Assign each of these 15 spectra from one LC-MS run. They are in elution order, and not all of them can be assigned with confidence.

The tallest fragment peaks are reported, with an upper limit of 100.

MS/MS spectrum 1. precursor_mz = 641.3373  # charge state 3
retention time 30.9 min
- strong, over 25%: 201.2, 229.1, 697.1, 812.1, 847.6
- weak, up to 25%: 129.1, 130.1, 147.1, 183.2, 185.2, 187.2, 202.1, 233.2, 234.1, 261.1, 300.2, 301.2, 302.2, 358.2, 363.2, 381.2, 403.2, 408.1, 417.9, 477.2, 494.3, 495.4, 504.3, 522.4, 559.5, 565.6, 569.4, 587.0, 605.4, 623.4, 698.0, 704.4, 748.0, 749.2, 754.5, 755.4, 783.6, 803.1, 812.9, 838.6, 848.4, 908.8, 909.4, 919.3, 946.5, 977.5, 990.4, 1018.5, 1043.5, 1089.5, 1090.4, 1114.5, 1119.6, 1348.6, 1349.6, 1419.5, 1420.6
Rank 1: DLAN(+0.98)DGYRAIQVTTGAKK
Confidence: 80%
Lower-ranked matches: DLANDGYRAIQ(+0.98)VTTGAKK, probability 10%
Ions assigned (first sequence): 129.1 -> y1-H2O or y2-H2O 2+, 147.1 -> y1, 201.2 -> a2, 229.1 -> b2, 300.2 -> b3, 403.2 -> y4, 504.3 -> y5, 587.0 -> y11 2+, 605.4 -> y6, 697.1 -> y13 2+, 704.4 -> y7, 754.5 -> y14 2+, 812.1 -> y15 2+, 838.6 -> y16-H2O 2+, 847.6 -> y16 2+, 977.5 -> b9, 1090.4 -> b10

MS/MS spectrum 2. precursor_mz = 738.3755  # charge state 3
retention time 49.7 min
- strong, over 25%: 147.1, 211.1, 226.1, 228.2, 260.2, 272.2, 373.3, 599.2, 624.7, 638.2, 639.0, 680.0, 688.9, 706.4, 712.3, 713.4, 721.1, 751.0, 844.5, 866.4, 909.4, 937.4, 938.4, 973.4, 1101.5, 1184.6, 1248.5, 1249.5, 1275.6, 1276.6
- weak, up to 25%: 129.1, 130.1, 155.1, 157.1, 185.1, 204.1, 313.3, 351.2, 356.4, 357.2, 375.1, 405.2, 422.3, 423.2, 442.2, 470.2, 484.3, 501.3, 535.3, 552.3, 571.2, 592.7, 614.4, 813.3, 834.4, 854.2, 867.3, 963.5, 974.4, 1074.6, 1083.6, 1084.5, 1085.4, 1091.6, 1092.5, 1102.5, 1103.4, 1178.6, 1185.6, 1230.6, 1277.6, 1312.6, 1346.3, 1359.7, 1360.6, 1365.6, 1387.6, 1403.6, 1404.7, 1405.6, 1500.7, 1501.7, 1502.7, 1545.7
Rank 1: RQANELPGAPSQEEAVIAFGK at M+1
Confidence: 75%
Lower-ranked matches: RQANELPGAPSQ(+0.98)EEAVIAFGK, probability 10%
Ions assigned (first sequence): 129.1 -> a1 or y1-H2O, 147.1 -> y1, 204.1 -> y2, 351.2 -> y3, 357.2 -> b6 2+, 405.2 -> y4-NH3 or b7 2+, 422.3 -> y4, 423.2 -> y4 13C, 442.2 -> a4, 470.2 -> b4, 535.3 -> y5, 552.3 -> b11-H2O 2+, 599.2 -> b5, 638.2 -> y12 2+, 712.3 -> b6, 713.4 -> b6 13C, 751.0 -> y15 2+, 834.4 -> y8, 866.4 -> b8, 867.3 -> b8 13C, 909.4 -> a9, 937.4 -> b9, 938.4 -> b9 13C, 963.5 -> y9, 1074.6 -> y10-NH3, 1091.6 -> y10, 1092.5 -> y10 13C, 1178.6 -> y11, 1275.6 -> y12, 1276.6 -> y12 13C, 1403.6 -> y14, 1404.7 -> y14 13C, 1500.7 -> y15, 1501.7 -> y15 13C

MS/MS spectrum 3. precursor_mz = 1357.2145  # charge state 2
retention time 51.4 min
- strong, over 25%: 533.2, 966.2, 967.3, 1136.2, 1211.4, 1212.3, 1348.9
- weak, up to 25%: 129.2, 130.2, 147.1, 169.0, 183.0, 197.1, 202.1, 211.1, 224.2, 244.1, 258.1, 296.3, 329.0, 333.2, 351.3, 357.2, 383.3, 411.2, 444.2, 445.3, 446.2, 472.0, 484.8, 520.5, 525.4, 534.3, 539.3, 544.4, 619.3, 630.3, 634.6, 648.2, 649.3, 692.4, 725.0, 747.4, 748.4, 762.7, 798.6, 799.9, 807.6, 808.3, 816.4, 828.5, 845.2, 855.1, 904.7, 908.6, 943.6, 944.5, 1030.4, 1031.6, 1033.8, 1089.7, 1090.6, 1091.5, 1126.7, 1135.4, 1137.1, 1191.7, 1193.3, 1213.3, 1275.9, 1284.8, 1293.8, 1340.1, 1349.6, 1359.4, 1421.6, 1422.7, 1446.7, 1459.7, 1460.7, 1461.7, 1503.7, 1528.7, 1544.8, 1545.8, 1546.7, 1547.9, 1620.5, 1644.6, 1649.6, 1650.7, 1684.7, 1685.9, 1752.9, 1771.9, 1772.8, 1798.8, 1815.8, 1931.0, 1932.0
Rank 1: KISN(+0.98)GEGVERVFQTHSPVVDSISVK
Confidence: 95%
Ions assigned: 147.1 -> y1, 224.2 -> b2-H2O, 329.0 -> b3, 333.2 -> y3, 444.2 -> b4, 445.3 -> b4 13C, 533.2 -> y5, 534.3 -> y5 13C, 648.2 -> y6, 649.3 -> y6 13C, 747.4 -> y7, 748.4 -> y7 13C, 828.5 -> y8-H2O, 943.6 -> y9, 944.5 -> y9 13C, 1030.4 -> y10, 1033.8 -> b19 2+ or y19-H2O 2+, 1126.7 -> y21-H2O 2+, 1135.4 -> y21 2+, 1193.3 -> y22 2+, 1528.7 -> b14-H2O, 1752.9 -> b16-H2O

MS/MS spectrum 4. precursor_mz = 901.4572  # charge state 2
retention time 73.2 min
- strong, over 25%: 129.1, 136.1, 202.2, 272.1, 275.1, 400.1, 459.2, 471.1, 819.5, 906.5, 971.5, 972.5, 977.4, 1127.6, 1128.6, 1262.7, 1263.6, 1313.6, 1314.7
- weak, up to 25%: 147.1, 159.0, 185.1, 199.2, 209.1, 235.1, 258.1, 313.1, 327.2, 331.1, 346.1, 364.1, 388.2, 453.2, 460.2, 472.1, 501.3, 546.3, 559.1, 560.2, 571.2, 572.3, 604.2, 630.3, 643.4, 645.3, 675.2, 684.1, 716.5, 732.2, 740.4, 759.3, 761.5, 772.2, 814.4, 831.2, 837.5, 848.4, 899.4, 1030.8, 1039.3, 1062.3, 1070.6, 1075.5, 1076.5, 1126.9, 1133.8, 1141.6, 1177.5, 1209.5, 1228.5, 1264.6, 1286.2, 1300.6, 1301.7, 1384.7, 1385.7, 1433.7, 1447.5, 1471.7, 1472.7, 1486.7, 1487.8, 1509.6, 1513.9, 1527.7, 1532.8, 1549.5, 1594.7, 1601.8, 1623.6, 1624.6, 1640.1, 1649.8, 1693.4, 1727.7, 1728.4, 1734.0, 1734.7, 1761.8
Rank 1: no peptide assigned

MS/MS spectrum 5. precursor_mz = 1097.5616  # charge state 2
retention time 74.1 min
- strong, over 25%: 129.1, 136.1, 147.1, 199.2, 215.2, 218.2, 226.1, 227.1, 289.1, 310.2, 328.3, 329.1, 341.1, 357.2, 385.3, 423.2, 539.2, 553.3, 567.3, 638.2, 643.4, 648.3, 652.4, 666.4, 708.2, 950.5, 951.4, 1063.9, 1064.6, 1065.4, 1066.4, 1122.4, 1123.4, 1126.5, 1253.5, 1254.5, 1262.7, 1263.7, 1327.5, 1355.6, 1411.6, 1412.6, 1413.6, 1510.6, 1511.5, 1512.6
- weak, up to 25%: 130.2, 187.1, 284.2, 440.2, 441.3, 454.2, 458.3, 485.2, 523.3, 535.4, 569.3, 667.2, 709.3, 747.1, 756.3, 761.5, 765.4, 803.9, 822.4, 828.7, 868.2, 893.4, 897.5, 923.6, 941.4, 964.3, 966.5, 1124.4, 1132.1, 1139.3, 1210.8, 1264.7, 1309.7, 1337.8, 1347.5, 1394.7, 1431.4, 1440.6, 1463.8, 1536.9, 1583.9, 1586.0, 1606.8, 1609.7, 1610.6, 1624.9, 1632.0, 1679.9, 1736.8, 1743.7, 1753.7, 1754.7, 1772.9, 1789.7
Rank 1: IITIGSVVGTMGN(+0.98)GGQANYAAAK
Confidence: 70%
Lower-ranked matches: IITIGSVVGTMGNGGQAN(+0.98)YAAAK, probability 25%
Ions assigned (first sequence): 129.1 -> y1-H2O, 136.1 -> Imm-Y, 147.1 -> y1, 199.2 -> a2, 218.2 -> y2, 227.1 -> b2, 289.1 -> y3, 310.2 -> b3-H2O, 328.3 -> b3, 423.2 -> b4-H2O, 441.3 -> b4, 523.3 -> y5, 567.3 -> b6-H2O, 666.4 -> b7-H2O, 708.2 -> y7, 709.3 -> y7 13C, 756.3 -> y16 2+, 765.4 -> b8-H2O, 822.4 -> b9-H2O, 893.4 -> y9, 923.6 -> b10-H2O, 941.4 -> b10, 950.5 -> y10, 1065.4 -> y11, 1066.4 -> y11 13C, 1122.4 -> y12, 1123.4 -> y12 13C, 1253.5 -> y13, 1411.6 -> y15, 1510.6 -> y16, 1609.7 -> y17, 1679.9 -> y18-NH3, 1736.8 -> y19-NH3, 1753.7 -> y19

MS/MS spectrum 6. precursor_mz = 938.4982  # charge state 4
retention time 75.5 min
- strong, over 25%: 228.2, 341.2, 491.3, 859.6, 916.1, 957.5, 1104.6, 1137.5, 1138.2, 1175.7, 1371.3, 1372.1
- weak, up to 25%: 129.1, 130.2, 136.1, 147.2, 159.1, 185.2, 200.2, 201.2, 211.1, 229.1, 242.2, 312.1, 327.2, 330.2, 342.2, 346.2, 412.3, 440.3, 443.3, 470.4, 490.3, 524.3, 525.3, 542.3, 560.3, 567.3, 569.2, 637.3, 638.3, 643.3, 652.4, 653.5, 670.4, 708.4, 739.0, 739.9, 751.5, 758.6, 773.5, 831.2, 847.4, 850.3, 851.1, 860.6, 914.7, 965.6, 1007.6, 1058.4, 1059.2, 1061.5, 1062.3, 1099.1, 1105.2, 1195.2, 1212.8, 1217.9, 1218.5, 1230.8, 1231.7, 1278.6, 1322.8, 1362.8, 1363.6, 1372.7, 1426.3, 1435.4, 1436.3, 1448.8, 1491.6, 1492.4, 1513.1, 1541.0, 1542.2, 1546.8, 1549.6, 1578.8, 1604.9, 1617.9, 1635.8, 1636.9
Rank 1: VQLVETVIKPALAN(+0.98)GTWVIGDRHDLSTQAYQGGGR
Confidence: 80%
Ions assigned: 136.1 -> Imm-Y, 159.1 -> Imm-W, 200.2 -> a2, 211.1 -> b2-NH3, 228.2 -> b2, 341.2 -> b3, 346.2 -> y4, 412.3 -> a4, 440.3 -> b4, 637.3 -> y6, 652.4 -> b6-H2O, 670.4 -> b6, 708.4 -> y7, 751.5 -> b7-H2O, 773.5 -> y14 2+, 859.6 -> y16 2+, 914.7 -> y26 3+, 916.1 -> y17 2+, 957.5 -> y27 3+, 965.6 -> y18 2+, 1058.4 -> y19 2+, 1061.5 -> y30 3+, 1104.6 -> y31 3+, 1137.5 -> y11 or y21 2+, 1175.7 -> y33 3+, 1195.2 -> y22 2+, 1230.8 -> y23 2+, 1322.8 -> y25 2+, 1362.8 -> b13, 1371.3 -> y26 2+, 1372.7 -> y13-NH3, 1426.3 -> y27-H2O 2+, 1435.4 -> y27 2+

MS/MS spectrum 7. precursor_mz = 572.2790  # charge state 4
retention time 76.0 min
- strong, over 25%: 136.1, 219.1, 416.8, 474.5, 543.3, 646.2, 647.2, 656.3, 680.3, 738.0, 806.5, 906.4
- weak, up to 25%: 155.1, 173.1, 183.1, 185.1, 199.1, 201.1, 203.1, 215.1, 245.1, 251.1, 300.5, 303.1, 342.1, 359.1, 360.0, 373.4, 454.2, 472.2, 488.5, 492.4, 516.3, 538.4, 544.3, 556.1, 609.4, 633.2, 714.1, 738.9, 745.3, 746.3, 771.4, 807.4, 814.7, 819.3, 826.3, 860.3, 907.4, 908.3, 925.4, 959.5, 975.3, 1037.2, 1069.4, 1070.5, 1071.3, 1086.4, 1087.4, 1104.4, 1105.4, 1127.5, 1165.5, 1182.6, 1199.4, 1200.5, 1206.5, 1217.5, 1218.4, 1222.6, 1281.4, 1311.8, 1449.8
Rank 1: no reliable match

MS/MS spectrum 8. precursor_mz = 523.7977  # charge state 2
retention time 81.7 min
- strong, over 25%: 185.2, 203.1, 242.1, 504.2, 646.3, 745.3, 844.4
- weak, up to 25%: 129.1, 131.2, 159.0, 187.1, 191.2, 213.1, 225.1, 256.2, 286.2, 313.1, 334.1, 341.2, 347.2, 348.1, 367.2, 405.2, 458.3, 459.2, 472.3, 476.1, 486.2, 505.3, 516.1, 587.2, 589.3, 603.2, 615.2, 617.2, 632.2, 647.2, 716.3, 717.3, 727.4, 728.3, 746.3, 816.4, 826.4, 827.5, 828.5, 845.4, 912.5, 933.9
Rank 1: LQAFEGVVIA
Confidence: 99%
Ions assigned: 185.2 -> y2-H2O, 203.1 -> y2, 225.1 -> b2-NH3, 242.1 -> b2, 313.1 -> b3, 458.3 -> y5, 587.2 -> y6, 589.3 -> b5, 646.3 -> b6, 647.2 -> b6 13C, 716.3 -> y7-H2O, 727.4 -> b7-H2O, 728.3 -> b7-NH3, 745.3 -> b7, 746.3 -> b7 13C, 816.4 -> a8, 826.4 -> b8-H2O, 844.4 -> b8, 845.4 -> b8 13C

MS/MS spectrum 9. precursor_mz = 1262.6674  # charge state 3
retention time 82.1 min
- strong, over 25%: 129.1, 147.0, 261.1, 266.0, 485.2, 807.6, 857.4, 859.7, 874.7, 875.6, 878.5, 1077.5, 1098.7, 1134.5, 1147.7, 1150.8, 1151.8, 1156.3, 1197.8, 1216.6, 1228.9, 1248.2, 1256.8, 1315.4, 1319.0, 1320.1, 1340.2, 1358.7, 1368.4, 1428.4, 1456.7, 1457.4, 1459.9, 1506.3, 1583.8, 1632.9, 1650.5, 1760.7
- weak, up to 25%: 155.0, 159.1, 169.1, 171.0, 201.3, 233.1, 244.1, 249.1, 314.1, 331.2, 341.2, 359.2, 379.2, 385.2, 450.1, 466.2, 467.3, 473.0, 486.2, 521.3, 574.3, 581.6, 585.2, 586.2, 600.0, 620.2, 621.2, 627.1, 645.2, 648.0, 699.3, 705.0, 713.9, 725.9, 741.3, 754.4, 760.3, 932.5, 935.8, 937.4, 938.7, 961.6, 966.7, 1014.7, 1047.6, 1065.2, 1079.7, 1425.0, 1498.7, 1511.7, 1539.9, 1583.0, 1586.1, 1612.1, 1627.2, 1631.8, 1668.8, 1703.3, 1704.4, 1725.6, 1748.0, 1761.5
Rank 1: HQIAAVGLFLGDGDSVKVTQLDEELGHVGLAQPGSPK at M+3
Confidence: 90%
Ions assigned: 129.1 -> y1-H2O, 147.0 -> y1, 244.1 -> y2, 249.1 -> b2-NH3, 261.1 -> b5 2+, 266.0 -> b2, 314.1 -> y3-NH3, 331.2 -> y3, 379.2 -> b3, 450.1 -> b4, 485.2 -> y5, 486.2 -> y5 13C, 521.3 -> b5, 574.3 -> y12 2+, 620.2 -> b6, 741.3 -> b15 2+, 937.4 -> b9, 1147.7 -> y12, 1197.8 -> b23 2+, 1319.0 -> b25 2+, 1586.1 -> b31 2+, 1631.8 -> y32 2+, 1703.3 -> y34 2+

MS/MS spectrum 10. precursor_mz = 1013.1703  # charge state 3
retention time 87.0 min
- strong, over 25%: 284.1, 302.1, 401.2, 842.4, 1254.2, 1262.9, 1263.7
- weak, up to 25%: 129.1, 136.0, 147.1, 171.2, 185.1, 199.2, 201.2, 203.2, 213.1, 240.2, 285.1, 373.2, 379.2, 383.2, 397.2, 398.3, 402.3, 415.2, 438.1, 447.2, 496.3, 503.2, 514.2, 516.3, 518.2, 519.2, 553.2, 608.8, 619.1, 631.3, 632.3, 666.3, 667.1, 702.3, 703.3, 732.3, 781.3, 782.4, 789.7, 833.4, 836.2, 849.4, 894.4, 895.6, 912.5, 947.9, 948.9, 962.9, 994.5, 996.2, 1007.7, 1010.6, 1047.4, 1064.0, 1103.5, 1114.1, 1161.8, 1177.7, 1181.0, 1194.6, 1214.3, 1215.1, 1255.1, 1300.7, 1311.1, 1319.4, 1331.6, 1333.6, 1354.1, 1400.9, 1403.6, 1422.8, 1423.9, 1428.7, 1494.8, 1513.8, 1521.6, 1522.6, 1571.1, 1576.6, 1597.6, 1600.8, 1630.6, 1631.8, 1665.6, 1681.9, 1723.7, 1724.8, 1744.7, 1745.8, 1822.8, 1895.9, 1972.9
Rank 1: TTVVIPPQNDIDLHANDMN(+0.98)FVAIAENGK
Confidence: 85%
Lower-ranked matches: TTVVIPPQNDIDLHAN(+0.98)DMNFVAIAENGK, probability 5%
Ions assigned (first sequence): 129.1 -> y1-H2O, 147.1 -> y1, 185.1 -> b2-H2O, 203.2 -> b2, 284.1 -> b3-H2O, 302.1 -> b3, 373.2 -> a4, 383.2 -> b4-H2O, 401.2 -> b4, 402.3 -> b4 13C, 447.2 -> y4, 496.3 -> b5-H2O, 514.2 -> b5, 518.2 -> y5, 519.2 -> y5 13C, 631.3 -> y6, 702.3 -> y7, 842.4 -> y23 3+, 1194.6 -> y11, 1214.3 -> y22 2+, 1262.9 -> y23 2+, 1631.8 -> y15, 1744.7 -> y16, 1745.8 -> y16 13C, 1972.9 -> y18

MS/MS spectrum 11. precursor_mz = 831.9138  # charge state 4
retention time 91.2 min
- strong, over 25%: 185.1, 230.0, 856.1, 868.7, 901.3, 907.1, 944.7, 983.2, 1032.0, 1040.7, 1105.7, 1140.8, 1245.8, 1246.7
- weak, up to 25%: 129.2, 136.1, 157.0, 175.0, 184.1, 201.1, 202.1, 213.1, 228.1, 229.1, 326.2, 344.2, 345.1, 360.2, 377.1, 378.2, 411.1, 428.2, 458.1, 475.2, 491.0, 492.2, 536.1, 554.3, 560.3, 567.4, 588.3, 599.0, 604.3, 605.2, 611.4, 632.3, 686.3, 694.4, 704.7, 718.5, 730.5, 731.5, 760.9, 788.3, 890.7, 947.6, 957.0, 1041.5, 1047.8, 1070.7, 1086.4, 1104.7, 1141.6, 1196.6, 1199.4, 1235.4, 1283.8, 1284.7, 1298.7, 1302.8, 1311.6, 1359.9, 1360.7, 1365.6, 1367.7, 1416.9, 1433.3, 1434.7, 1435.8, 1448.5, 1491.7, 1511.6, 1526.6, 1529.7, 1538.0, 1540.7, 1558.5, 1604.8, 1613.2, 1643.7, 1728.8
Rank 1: NDFDLDLPIAEWLDKEPELHEETLRER at M+2
Confidence: 99%
Ions assigned: 157.0 -> y1-H2O, 175.0 -> y1, 202.1 -> a2, 213.1 -> b2-NH3, 230.0 -> b2, 360.2 -> b3-NH3, 377.1 -> b3, 588.3 -> b5-NH3, 605.2 -> b5, 632.3 -> y15 3+, 694.4 -> y16 3+, 760.9 -> y18 3+, 868.7 -> y21 3+, 907.1 -> y22 3+, 944.7 -> y23 3+, 947.6 -> y15 2+, 983.2 -> y24 3+, 1032.0 -> y25 3+, 1040.7 -> y16 2+, 1140.8 -> y18 2+, 1245.8 -> y20 2+, 1311.6 -> y10, 1359.9 -> y22 2+

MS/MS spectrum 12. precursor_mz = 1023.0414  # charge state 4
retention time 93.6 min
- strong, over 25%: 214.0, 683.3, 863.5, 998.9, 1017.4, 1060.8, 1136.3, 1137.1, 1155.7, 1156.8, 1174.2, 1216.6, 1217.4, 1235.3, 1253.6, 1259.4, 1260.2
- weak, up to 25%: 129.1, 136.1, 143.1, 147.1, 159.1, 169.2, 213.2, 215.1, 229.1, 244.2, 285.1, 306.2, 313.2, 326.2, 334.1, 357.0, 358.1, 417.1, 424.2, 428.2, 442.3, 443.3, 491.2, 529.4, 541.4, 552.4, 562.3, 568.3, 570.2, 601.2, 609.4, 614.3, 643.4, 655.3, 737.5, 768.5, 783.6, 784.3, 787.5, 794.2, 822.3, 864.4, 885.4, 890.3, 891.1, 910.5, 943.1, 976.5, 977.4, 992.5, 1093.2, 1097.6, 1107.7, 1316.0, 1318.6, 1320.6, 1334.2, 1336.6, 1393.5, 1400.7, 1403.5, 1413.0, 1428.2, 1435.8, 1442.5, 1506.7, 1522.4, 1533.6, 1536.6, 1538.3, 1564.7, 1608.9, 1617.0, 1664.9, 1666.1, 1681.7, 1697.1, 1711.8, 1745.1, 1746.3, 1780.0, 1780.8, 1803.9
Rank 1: AAAVEQLQVWGQRNNIPVIAQHTGADSASVIFDAIQAAK at M+1
Confidence: 95%
Ions assigned: 129.1 -> y1-H2O, 143.1 -> b2, 147.1 -> y1, 159.1 -> Imm-W, 214.0 -> b3, 285.1 -> a4, 313.2 -> b4, 417.1 -> y4, 424.2 -> b5-H2O, 442.3 -> b5, 570.2 -> b6, 601.2 -> y6, 655.3 -> a7, 683.3 -> b7, 863.5 -> y8, 864.4 -> y8 13C, 885.4 -> b25 3+, 910.5 -> b9, 976.5 -> y9, 1093.2 -> y31 3+, 1136.3 -> y32 3+, 1155.7 -> y23 2+, 1216.6 -> y34 3+ or y12-NH3, 1259.4 -> y35 3+, 1260.2 -> y25-H2O 2+, 1316.0 -> y37 3+, 1320.6 -> y13, 1428.2 -> b27 2+, 1435.8 -> y14, 1506.7 -> y15, 1533.6 -> b14-H2O, 1664.9 -> y17, 1780.0 -> b34 2+

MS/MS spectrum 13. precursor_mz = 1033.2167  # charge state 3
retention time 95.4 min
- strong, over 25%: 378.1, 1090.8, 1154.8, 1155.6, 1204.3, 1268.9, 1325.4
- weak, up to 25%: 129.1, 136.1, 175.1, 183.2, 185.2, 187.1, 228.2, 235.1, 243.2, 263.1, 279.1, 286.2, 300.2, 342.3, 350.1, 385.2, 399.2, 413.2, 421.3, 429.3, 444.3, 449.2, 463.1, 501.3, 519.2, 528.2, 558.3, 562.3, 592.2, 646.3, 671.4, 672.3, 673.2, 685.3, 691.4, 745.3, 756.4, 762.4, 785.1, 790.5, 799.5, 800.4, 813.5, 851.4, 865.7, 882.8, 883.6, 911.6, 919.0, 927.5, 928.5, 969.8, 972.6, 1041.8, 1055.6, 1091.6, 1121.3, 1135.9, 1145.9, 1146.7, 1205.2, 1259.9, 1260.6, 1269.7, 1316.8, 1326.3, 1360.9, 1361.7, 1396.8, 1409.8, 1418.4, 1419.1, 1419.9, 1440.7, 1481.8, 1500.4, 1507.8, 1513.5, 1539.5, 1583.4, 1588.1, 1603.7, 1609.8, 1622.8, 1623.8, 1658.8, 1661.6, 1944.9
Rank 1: VYDALEVQNGN(+0.98)ERLVLEVQQQLGGGIVR
Confidence: 35%
Lower-ranked matches: VYDALEVQN(+0.98)GNERLVLEVQQQLGGGIVR, probability 25%
Ions assigned (first sequence): 136.1 -> Imm-Y, 175.1 -> y1, 235.1 -> a2, 263.1 -> b2, 350.1 -> a3, 378.1 -> b3, 421.3 -> a4, 444.3 -> y4, 449.2 -> b4, 501.3 -> y5, 528.2 -> y10 2+, 558.3 -> y6, 562.3 -> b5, 671.4 -> y7, 672.3 -> y7 13C, 691.4 -> b6, 745.3 -> b13 2+, 762.4 -> a7, 790.5 -> b7, 799.5 -> y8, 800.4 -> y8 13C, 851.4 -> b15 2+, 927.5 -> y9, 928.5 -> y9 13C, 972.6 -> b17 2+, 1055.6 -> y10, 1090.8 -> y20 2+, 1154.8 -> y21 2+ or y11, 1204.3 -> y22 2+, 1259.9 -> y23-H2O 2+, 1268.9 -> y23 2+, 1325.4 -> y24 2+, 1360.9 -> y25 2+, 1396.8 -> y13, 1418.4 -> y26 2+

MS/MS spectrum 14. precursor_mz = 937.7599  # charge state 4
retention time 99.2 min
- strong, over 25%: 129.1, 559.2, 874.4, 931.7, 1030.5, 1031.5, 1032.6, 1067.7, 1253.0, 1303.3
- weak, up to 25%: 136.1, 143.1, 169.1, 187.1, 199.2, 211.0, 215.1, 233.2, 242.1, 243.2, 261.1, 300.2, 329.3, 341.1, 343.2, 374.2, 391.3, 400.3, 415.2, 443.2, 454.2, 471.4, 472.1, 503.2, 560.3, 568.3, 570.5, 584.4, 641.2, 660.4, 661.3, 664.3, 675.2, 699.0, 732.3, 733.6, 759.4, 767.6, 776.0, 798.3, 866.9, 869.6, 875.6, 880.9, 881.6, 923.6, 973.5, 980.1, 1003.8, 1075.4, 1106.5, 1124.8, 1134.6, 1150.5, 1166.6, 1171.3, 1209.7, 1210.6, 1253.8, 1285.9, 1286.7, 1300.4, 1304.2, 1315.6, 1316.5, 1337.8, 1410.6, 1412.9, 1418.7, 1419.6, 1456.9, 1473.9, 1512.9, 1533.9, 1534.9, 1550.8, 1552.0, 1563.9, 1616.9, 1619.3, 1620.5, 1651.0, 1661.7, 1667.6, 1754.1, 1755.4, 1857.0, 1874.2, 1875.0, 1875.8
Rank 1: KITLQN(+0.98)GKLNVPENPIIPYIEGDGIGVDVTPAMLK
Confidence: 80%
Lower-ranked matches: KITLQNGKLN(+0.98)VPENPIIPYIEGDGIGVDVTPAMLK, probability 5%
Ions assigned (first sequence): 129.1 -> y1-H2O, 136.1 -> Imm-Y, 242.1 -> b2, 343.2 -> b3, 374.2 -> y3-NH3, 391.3 -> y3, 559.2 -> y5, 560.3 -> y5 13C, 584.4 -> b5, 660.4 -> y6, 759.4 -> y7, 776.0 -> b14 2+, 874.4 -> y8, 875.6 -> y8 13C, 973.5 -> y9, 1030.5 -> y10, 1031.5 -> y10 13C, 1067.7 -> b19 2+, 1210.6 -> b11, 1303.3 -> b24 2+, 1315.6 -> y13, 1316.5 -> y13 13C, 1418.7 -> b13-H2O, 1419.6 -> b13-NH3, 1533.9 -> b14-NH3, 1534.9 -> b14-NH3 13C, 1550.8 -> b14, 1874.2 -> b17, 1875.0 -> y18, 1875.8 -> y18 13C

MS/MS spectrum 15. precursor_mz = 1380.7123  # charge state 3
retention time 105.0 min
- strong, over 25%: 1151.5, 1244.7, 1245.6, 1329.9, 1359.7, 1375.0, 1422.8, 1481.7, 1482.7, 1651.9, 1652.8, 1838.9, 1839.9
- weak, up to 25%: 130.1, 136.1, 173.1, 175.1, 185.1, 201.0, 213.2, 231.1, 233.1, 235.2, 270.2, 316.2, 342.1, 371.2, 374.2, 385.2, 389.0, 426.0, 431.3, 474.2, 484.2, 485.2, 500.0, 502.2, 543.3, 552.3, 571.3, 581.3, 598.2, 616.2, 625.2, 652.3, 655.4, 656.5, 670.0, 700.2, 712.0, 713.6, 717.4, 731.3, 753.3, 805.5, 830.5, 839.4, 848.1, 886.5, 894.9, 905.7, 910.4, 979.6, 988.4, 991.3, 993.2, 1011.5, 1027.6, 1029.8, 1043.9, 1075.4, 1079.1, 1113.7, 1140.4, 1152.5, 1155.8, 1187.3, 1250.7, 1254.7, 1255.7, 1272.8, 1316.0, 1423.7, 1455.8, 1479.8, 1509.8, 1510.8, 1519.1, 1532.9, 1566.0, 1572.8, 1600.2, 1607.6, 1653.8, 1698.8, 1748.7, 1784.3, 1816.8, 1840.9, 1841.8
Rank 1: SLADIQQRYPHLPYQFQASEN(+0.98)GLPMIETAAGLLNPVR at M+1
Confidence: 85%
Ions assigned: 136.1 -> Imm-Y, 173.1 -> a2, 175.1 -> y1, 185.1 -> b4-H2O 2+, 201.0 -> b2, 371.2 -> y3, 485.2 -> y4, 581.3 -> y5-NH3, 598.2 -> y5, 655.4 -> b11 2+, 712.0 -> b12 2+, 839.4 -> y8, 910.4 -> y9, 979.6 -> b16 2+, 1011.5 -> y10, 1027.6 -> y20 2+, 1075.4 -> b9, 1079.1 -> b18 2+, 1113.7 -> b19-H2O 2+, 1140.4 -> y11, 1187.3 -> b20 2+, 1244.7 -> b21 2+, 1329.9 -> b23 2+, 1359.7 -> y25 2+, 1422.8 -> b12, 1423.7 -> b12 13C, 1481.7 -> y14, 1532.9 -> y28 2+, 1651.9 -> y16, 1652.8 -> y16 13C

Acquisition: Protease used: trypsin. Fragmentation was carried out by HCD, with Orbitrap Fusion as the instrument. Fragment m/z values are accurate only to about 0.5.